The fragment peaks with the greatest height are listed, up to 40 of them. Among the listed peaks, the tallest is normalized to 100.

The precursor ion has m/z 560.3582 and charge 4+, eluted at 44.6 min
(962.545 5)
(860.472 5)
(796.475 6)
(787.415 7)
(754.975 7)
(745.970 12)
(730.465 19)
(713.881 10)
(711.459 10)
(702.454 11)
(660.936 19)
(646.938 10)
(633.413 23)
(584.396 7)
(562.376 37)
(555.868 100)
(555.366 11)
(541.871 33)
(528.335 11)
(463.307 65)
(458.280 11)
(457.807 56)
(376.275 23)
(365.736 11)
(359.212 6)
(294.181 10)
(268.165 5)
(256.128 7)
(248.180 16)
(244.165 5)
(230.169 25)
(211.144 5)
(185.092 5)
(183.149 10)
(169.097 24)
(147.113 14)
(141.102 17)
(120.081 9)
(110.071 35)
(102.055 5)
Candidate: (+229.16)-EVVK(+229.16)PVPITSPAVSK(+229.16)
Posterior probability: 0.99
Molecular formula: C95[13C]12H183N20[15N]3O27 | Matched intensity: 74% | Cleavages seen: 11 of 14 | From protein: PDZ and LIM domain protein 5 (PDLIM5, Q96HC4) | Protein's organism: Homo sapiens | Order not shown by the fragments: V3-K4, P5-V6, P7-I8
Marked peaks: 102.06 immonium E, 141.10 int(PA-28), 169.10 int(PA), 183.15 int(PI-28), 185.09 int(SP), 211.14 int(PI), 230.17 intact tag, 256.13 int(SPA), 268.17 int(PAV), 294.18 int(PVP), 359.21 b(1), 365.74 y(5)(2+), 376.28 y(1), 457.81 b(4)(2+), 458.28 b(2), 463.31 y(2), 555.87 b(6)(2+), 562.38 y(3), 633.41 y(4), 660.94 b(8)(2+), 702.45 b(9)-18(2+), 711.46 b(9)(2+), 730.47 y(5), 745.97 b(10)-18(2+), 754.98 b(10)(2+)

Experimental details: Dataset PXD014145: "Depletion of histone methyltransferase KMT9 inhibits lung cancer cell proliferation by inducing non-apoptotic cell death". The sample analysed here came from Homo sapiens. Sample details: strain: A549; material: cells; time: 3 days after transfection; medium: DMEM with 10% fetal calf serum; mixed conditions: siControl and siKMT9alpha knock-down, 4 replicates each. Peptides were generated by digestion with trypsin. Spectra from Q Exactive, fragmentation method HCD.